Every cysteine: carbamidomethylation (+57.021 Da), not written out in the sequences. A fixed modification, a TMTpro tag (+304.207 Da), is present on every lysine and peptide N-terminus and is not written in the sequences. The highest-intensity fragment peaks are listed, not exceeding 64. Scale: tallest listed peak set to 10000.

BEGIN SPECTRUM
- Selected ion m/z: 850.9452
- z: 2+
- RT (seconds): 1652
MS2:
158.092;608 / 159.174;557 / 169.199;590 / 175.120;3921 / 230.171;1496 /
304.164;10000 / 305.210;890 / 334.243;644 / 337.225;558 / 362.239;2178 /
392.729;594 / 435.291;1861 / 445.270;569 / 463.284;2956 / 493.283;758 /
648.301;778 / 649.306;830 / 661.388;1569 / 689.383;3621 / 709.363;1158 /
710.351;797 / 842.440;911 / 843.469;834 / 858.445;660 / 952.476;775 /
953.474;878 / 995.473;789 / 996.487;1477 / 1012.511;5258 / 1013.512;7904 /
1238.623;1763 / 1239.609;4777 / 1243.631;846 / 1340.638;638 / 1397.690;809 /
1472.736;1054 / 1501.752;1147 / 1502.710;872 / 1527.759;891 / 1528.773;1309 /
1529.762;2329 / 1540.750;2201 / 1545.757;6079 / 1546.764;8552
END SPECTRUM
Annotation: 304.164 (y2), 1012.511 (y10), 175.120 (y1), 689.383 (b4), 463.284 (b2), 362.239 (b1), 435.291 (a2), 1238.623 (y12), 661.388 (a4), 842.440 (parent-NH3++), 843.469 (b6), 995.473 (y10-NH3), 648.301 (y6), 493.283 (int. PGPLGA), 858.445 (y8), 334.243 (a1), 158.092 (y1-NH3), 445.270 (b2-H2O)
Match: GTPEPGPLGATDER [99%]
Chemical formula: C66[13C]7H118N18[15N]2O26; Calculated mass: 1699.8702 Da; Mass error: +3.3 ppm; Bond coverage: 7 of 13; Residues the ladder does not order: P3-E4, P5-G6, P7-L8, G9-D12

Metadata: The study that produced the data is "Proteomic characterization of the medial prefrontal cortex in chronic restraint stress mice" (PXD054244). The sample is from Mus musculus. Sample conditions: material: medial prefrontal cortex. The enzyme used for digestion was trypsin. Measured on Orbitrap Fusion Lumos.